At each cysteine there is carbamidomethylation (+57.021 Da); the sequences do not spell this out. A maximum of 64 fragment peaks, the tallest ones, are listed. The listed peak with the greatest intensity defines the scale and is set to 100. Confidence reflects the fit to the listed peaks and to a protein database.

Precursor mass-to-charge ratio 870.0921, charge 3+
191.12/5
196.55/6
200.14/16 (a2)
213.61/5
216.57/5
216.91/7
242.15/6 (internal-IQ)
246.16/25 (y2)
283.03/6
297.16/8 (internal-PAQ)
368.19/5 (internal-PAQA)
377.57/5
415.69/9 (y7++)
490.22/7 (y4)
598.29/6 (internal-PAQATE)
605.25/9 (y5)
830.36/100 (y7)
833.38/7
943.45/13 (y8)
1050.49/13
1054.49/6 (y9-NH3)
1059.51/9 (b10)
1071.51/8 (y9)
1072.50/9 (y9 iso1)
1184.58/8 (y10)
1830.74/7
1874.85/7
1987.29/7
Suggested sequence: NLPAQATEYAFAFIQIPQDEDAR, 90%
Mods: none; Precursor error: -2.3 ppm; Explained intensity: 75%; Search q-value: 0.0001; From protein: Staphylococcal nuclease domain-containing protein (SND1, A0A671Z3A8); Location: 789-811; Taxon: Sparus aurata; Residues whose order the peaks leave open: N1-A10, F11-F13, P17-Q18, E20-D21, A22-R23

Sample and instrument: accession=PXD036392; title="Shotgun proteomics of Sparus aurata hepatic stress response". The sample was obtained from Sparus aurata. For digestion, trypsin was used. Data acquired on Q Exactive.